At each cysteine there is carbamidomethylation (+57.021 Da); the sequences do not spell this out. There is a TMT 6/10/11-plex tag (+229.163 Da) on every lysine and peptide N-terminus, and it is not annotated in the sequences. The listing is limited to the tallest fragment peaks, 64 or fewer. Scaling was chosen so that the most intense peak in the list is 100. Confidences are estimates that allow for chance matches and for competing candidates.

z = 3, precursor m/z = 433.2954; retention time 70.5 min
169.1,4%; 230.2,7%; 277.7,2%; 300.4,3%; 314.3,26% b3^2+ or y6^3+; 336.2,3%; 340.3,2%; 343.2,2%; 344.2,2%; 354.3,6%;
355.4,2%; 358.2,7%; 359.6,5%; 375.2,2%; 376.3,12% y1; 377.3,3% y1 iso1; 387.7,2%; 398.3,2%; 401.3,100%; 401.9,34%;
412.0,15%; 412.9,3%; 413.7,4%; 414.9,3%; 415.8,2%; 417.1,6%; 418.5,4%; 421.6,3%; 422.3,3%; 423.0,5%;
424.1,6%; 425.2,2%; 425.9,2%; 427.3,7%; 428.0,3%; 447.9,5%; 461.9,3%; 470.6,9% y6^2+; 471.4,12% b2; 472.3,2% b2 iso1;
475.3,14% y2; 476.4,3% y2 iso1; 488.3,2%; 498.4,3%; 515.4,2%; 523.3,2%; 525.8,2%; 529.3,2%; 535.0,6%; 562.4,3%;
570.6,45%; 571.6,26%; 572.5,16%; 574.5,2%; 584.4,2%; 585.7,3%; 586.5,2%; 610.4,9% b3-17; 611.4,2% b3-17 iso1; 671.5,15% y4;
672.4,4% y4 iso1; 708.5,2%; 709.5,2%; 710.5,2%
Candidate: QLRPVVK
How sure: very strong, 98%
Modified residues: only the fixed ones
Calculated mass: 1296.8647 Da
Intensity explained: 23%
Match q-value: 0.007
Protein match: 3'-5' exoribonuclease HELZ2 (HELZ2, Q9BYK8)
Observed mass: 1296.864 Da

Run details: The sample was obtained from Homo sapiens. The digesting enzyme was trypsin. Run on Orbitrap Fusion, fragmented with CID. The fragment scans are low resolution (about ±0.5 m/z).